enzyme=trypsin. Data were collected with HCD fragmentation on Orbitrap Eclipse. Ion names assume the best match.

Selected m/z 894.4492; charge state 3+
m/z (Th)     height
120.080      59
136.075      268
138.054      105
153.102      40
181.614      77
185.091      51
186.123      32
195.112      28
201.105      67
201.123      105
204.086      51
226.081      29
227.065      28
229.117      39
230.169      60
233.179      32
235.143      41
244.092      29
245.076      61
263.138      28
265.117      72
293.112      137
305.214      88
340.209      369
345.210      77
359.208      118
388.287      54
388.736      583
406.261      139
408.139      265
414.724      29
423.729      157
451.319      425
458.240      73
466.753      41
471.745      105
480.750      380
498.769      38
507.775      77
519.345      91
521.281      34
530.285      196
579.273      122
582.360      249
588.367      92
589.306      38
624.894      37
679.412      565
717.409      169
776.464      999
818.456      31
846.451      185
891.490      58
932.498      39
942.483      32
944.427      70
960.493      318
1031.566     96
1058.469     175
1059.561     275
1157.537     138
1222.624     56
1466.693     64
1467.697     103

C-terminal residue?
Lysine, written K.

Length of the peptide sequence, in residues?
17 residues long.

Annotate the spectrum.
136.075 → immonium Y
195.112 → int(PP)
201.123 → int(DI-CO)
226.081 → int(EN-H2O)
227.065 → int(ED-H2O)
229.117 → int(DI)
235.143 → int(VY-CO)
244.092 → int(EN)
245.076 → int(ED)
263.138 → int(VY)
265.117 → int(YE-CO)
293.112 → int(YE)
305.214 → whole tag
340.209 → y3²⁺
388.736 → y4²⁺
406.261 → b1
408.139 → int(YED)
451.319 → y1
519.345 → b2
582.360 → y2
588.367 → b3-H3PO4
679.412 → y3
717.409 → b4-H3PO4
776.464 → y4
846.451 → b5-H3PO4
891.490 → y5
944.427 → b5
960.493 → b6-H3PO4
1058.469 → b6
1059.561 → b7-H3PO4
1157.537 → b7
1222.624 → b8-H3PO4
1466.693 → b10-H3PO4
1467.697 → b10-H3PO4+i

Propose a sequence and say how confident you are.
* [TMTpro]-TLS[Phospho]EENVYEDILDPPMK[TMTpro] - confident

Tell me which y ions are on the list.
y1, y2, y3, y4 and y5.

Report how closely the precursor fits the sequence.
From the calculated m/z, 894.4474, an error of +2.0 ppm follows.

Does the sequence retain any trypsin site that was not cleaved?
None present.

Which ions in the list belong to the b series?
b1, b2, b5, b6 and b7.